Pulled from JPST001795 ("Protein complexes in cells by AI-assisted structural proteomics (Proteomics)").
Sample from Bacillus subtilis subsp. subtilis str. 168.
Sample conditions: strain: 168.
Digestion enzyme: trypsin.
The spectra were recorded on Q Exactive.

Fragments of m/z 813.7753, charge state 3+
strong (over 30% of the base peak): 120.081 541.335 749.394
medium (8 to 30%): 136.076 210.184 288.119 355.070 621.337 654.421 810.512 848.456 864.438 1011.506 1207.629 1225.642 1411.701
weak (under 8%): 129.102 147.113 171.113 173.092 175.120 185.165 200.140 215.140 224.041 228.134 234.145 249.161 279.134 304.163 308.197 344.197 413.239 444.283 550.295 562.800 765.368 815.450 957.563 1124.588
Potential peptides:
* MAGHPSAIVFLTADAFGVLPPISK, probability 99%
Calculated monoisotopic mass: 2438.3032 Da; Precursor error: +0.4 ppm; Share of listed intensity explained: 66%; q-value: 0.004; Organism: Bacillus subtilis; Precursor neutral mass: 2438.304 Da; Peptide ends: one end was not made by the enzyme
Labelled peaks: y5 (541.335); imm F (120.081); b10 (1011.506); b9 (864.438); y6 (654.421); y8 (810.512); b14 (1411.701); int(TAD) (288.119); b12-18 (1207.629); b12 (1225.642); b8 (765.368); y2 (234.145); y1-18 (129.102); y4 (444.283); y1 (147.113); int(FGV) (304.163); int(LPP) (308.197); b11^2+ (562.800); b11 (1124.588); int(TA) (173.092); int(LT) (215.140)